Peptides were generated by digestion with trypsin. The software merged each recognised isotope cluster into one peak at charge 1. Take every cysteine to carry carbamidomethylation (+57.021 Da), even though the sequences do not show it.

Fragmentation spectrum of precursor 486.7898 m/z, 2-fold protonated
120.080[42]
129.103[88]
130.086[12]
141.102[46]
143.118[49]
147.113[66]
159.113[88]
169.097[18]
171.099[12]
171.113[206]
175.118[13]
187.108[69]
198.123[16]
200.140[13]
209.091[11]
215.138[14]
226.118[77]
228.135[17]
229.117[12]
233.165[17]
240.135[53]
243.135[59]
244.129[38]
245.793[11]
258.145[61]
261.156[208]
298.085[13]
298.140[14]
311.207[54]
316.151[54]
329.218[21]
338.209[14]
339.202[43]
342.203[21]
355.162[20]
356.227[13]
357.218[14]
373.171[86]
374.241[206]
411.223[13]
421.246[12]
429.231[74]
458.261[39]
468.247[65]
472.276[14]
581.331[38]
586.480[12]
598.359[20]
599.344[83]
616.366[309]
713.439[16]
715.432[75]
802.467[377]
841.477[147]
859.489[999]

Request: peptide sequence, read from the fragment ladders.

Given a precursor m/z of 486.7898 and a charge of 2+, the neutral mass equals 971.565 Da.

y ions read from the C-terminal end; the starting point is water plus a proton (19.018):
y1 147.113: +128.095 = K
y2 261.156: +114.043 = N
y3 374.241: +113.085 = L/I
y5 616.366: +242.125 = a gap consistent with E + L/I, or K + N
y6 715.432: +99.066 = V
y7 802.467: +87.035 = S
y8 859.489: +57.022 = G
What is left from the last y ion to MH+: 113.08 = L/I

b-ion series, N-terminus onward, starting at 1.007 (a proton):
b2 171.113: +170.106 = a gap consistent with A + V, or G + L/I
b3 258.145: +87.032 = S
b? 599.344: +341.199 = residues left unassigned
Subtracting water and the last b ion from MH+: 355.22 = residues left unassigned

From these steps alone: LGSV<gap 242.125>LNK. Any L could be I.

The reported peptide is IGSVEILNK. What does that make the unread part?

Gap 242.125 -> EI (242.127)
The whole peptide comes to 971.565 Da, against 971.565 measured.

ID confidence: confident
Interpreted peaks: 129.10 -> y1-H2O, 130.09 -> y1-NH3, 143.12 -> a2, 147.11 -> y1, 159.11 -> int SV-CO, 169.10 -> int SV-H2O, 171.11 -> b2, 187.11 -> int SV, 200.14 -> int LN-CO, 215.14 -> int EI-CO, 228.14 -> int LN, 229.12 -> int VE, 240.14 -> b3-H2O, 243.14 -> int EI, 244.13 -> y2-NH3, 258.15 -> b3, 261.16 -> y2, 298.14 -> int SVE-H2O, 316.15 -> int SVE, 339.20 -> b4-H2O, 342.20 -> int VEI, 356.23 -> y3-H2O, 373.17 -> int GSVE, 374.24 -> y3, 421.25 -> y8-H2O^2+, 429.23 -> int SVEI, 468.25 -> b5-H2O, 581.33 -> b6-H2O, 598.36 -> y5-H2O, 599.34 -> b6, 616.37 -> y5, 715.43 -> y6, 802.47 -> y7, 841.48 -> y8-H2O, 859.49 -> y8